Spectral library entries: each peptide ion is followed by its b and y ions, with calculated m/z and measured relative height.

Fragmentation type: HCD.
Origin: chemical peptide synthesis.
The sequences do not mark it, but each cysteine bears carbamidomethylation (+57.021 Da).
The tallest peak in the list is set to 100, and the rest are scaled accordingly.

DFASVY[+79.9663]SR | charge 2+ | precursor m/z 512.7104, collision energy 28
175.1190 3 y1+
262.1510 4 y2+
263.1026 60 b2+
302.6282 3 y4++
334.1397 13 b3+
346.1442 4 y5++
381.6628 2 y6++
421.1718 2 b4+
505.1806 36 y3+
604.2491 34 y4+
691.2811 100 y5+
762.3182 98 y6+

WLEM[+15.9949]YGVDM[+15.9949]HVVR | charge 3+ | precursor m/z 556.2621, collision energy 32
175.1190 79 y1+
255.6610 25 y4++
274.1874 81 y2+
300.1707 53 b2+
329.1787 66 y5++
373.2558 74 y3+
386.6922 38 y6++
429.2133 17 b3+
436.2263 19 y7++
464.7371 66 y8++
510.3147 68 y4+
546.2687 100 y9++
576.2487 8 b4+
619.7864 55 y10++
657.3501 40 y5+
684.3077 43 y11++
739.3120 4 b5+
740.8498 36 y12++
772.3770 87 y6+
796.3334 4 b6+
871.4454 21 y7+
928.4669 79 y8+
1091.5303 57 y9+
1238.5657 2 y10+

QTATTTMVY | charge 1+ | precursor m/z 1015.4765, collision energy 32
230.1135 100 b2+
281.1496 25 y2+
301.1506 42 b3+
402.1983 54 b4+
503.2460 15 b5+
604.2937 25 b6+
735.3342 15 b7+
834.4026 8 b8+

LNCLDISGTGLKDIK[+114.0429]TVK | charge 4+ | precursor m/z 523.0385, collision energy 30
147.1128 13 y1+
228.1343 8 b2+
246.1812 4 y2+
347.2289 5 y3+
388.1649 21 b3+
406.2468 2 y10+++
454.2647 2 y12+++
501.2490 7 b4+
529.8320 5 y8++
558.3428 23 y9++
589.3668 6 y4+
608.8666 22 y10++
615.3243 4 b16+++
616.2759 49 b5+
621.3399 3 y16+++
637.3774 67 y11++
659.3542 3 y17+++
680.8934 100 y12++
702.4509 4 y5+
729.3600 6 b6+
737.4354 11 y13++
794.9489 8 y14++
816.3920 2 b7+
817.4778 10 y6+
851.4909 3 y15++
945.5728 7 y7+

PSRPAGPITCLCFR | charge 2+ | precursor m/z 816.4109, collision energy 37
175.1190 35 y1+
185.0921 9 b2+
322.1874 9 y2+
332.1823 3 b7++
341.1932 55 b3+
482.2180 4 y3+
509.2831 3 b5+
533.7623 3 y8++
566.3045 4 b6+
595.3021 4 y4+
646.3179 14 y11++
724.3685 4 y12++
755.3327 3 y5+
776.4413 14 b8+
856.3804 18 y6+
877.4890 3 b9+
1037.5197 4 b10+
1066.5172 25 y8+
1123.5387 30 y9+
1150.6038 4 b11+
1194.5758 12 y10+
1291.6285 100 y11+

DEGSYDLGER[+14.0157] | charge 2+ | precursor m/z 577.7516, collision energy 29
189.1346 12 y1+
245.0768 44 b2+
302.0983 19 b3+
318.1772 2 y2+
375.1987 27 y3+
389.1303 10 b4+
488.2827 29 y4+
603.3097 44 y5+
766.3730 49 y6+
853.4050 22 y7+
910.4265 100 y8+